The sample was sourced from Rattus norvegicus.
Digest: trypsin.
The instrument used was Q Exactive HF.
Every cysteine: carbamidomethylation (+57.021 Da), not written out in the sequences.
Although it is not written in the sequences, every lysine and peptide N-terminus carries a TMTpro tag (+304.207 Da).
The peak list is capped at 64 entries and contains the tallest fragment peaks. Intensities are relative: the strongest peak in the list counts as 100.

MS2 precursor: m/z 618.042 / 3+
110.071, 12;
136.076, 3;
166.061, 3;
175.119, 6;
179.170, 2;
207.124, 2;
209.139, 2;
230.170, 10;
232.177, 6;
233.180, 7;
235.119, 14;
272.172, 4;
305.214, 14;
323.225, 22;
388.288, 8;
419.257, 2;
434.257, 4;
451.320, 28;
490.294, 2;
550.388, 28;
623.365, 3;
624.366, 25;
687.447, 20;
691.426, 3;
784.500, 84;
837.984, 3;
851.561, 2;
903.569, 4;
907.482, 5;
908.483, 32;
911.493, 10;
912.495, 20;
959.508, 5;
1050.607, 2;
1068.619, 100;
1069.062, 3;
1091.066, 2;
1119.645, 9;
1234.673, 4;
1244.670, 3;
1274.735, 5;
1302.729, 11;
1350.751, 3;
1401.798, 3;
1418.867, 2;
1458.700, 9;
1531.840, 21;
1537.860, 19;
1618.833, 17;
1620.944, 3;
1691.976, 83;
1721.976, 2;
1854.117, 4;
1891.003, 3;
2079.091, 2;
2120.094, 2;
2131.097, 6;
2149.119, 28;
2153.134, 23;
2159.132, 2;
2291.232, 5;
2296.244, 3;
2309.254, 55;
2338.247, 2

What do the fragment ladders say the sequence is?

The precursor, m/z 618.042 with charge state 3+, has neutral mass 1851.104 Da.

From a start of water plus a proton (19.018), the y ions read from the C-terminal end:
y1 451.320: +432.302 = K(+304.21)
y2 550.388: +99.068 = V
y3 687.447: +137.059 = H
y4 784.500: +97.053 = P
y 1418.867: +634.367 = a stretch that the mass alone does not identify
Subtract the last y ion from the whole peptide (MH+): 433.24 = E with the terminal +304.21

Starting from a proton (1.007), the b series reads from the N-terminus:
b1 434.257: +433.250 = E with the terminal +304.21
b 1068.619: +634.362 = a stretch that the mass alone does not identify
b 1302.729: +234.110 = maybe A + Y, or F + S, or H + P; order not shown
b 1401.798: +99.069 = V
Delta mass, final b ion to full peptide (MH+ minus water): 432.30 = K(+304.21)

From these steps alone: E[634.362 Da]PHVK.

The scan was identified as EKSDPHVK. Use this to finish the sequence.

Gap 634.362 -> K[+304.2071]SD (634.361)
The whole peptide comes to 1851.104 Da, against 1851.104 measured.

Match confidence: 0.99
Fragment assignments: 110.071 is imm H, 305.214 is cleaved tag, 434.257 is b1, 451.320 is y1, 550.388 is y2, 687.447 is y3, 784.500 is y4, 1050.607 is b4-H2O, 1068.619 is b4, 1274.735 is a6, 1302.729 is b6, 1401.798 is b7, 1418.867 is y7